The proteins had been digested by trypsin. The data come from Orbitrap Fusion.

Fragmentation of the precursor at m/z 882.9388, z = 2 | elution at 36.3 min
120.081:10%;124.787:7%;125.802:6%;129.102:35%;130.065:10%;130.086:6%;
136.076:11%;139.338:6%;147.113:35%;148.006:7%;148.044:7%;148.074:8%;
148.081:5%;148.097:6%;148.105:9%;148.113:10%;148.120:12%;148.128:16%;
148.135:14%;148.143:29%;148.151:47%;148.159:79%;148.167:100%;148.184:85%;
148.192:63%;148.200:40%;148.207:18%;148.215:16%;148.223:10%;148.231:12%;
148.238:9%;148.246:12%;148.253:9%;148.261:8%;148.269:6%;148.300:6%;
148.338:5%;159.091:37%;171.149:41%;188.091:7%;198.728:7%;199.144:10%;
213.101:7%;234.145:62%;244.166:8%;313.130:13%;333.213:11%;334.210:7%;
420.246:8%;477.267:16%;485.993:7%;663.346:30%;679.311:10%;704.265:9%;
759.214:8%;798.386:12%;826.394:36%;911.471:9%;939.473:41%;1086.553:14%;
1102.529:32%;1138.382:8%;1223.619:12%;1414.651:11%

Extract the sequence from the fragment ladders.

Converting the precursor at m/z 882.9388 (2+) to neutral mass gives 1763.863 Da.

y series, C-terminal residue first, counted from water plus a proton (19.018):
y1 147.113: +128.095 = K
y2 234.145: +87.032 = S
y3 333.213: +99.068 = V
y4 420.246: +87.033 = S
y5 477.267: +57.021 = G
y6 663.346: +186.079 = W
y 1086.553: +423.207 = an unresolved gap
y 1223.619: +137.066 = H
From the last y ion to the intact peptide (MH+): 541.25 = an unresolved gap

b series, read from the N-terminus, starting from a proton (1.007):
b2 199.144: +198.137 = tentatively V + V
b 679.311: +480.167 = an unresolved gap
b 939.473: +260.162 = a gap that fits F + L/I (order open)
b 1102.529: +163.056 = Y

b 199.144 plus y 1223.619 differs from the neutral mass plus two protons by 343.11 = an unresolved gap

Partial sequence: [198.137][343.11]H[260.162]YWGSVSK.

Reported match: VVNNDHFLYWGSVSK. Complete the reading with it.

198.137: VV, 198.137 by calculation
343.11: NND, 343.113 by calculation
260.162: FL, 260.152 by calculation
The peptide's calculated mass is 1763.863 Da.

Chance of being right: 0.99
Assigned peaks: [(147.113, "y1"), (234.145, "y2"), (333.213, "y3"), (420.246, "y4"), (477.267, "y5"), (663.346, "y6"), (1086.553, "y9"), (1223.619, "y10"), (199.144, "b2"), (679.311, "b6"), (939.473, "b8"), (1102.529, "b9"), (129.102, "y1-H2O"), (130.086, "y1-NH3"), (1414.651, "b12-H2O"), (171.149, "a2"), (911.471, "a8"), (120.081, "Imm-F"), (136.076, "Imm-Y"), (159.091, "Imm-W")]